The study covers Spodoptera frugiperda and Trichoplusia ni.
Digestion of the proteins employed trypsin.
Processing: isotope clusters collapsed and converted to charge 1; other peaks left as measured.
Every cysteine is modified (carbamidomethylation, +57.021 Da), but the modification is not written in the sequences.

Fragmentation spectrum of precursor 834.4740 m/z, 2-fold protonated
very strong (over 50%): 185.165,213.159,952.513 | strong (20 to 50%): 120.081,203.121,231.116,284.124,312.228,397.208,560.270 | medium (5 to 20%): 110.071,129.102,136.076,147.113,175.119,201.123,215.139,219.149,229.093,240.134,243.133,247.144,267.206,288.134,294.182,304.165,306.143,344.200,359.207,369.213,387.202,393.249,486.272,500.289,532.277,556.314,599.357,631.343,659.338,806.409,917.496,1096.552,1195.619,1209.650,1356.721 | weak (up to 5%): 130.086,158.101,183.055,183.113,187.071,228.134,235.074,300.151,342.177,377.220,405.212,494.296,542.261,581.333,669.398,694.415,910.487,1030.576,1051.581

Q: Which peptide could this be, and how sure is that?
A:
1. VLVFGTVPGEIYVFK (0.99)

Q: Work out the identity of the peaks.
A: {"y1": 147.113, "y2": 294.182, "y3": 393.249, "y4": 556.314, "y5": 669.398, "y8": 952.513, "y9": 1051.581, "y11": 1209.650, "y12": 1356.721, "b2": 213.159, "b3": 312.228, "y1-H2O": 129.102, "y1-NH3": 130.086, "b6-H2O": 599.357, "a2": 185.165, "int TV-H2O": 183.113, "int GE": 187.071, "int TV": 201.123, "int EI-CO": 215.139, "int VF-CO": 219.149, "int EI": 243.133, "int VF": 247.144, "int PGE": 284.124, "int FGT-H2O": 288.134, "int VFG": 304.165, "int FGT": 306.143, "int PGEI": 397.208, "int VFGT": 405.212, "int PGEIY": 560.270, "int PGEIYV": 659.338, "F immonium": 120.081, "Y immonium": 136.076}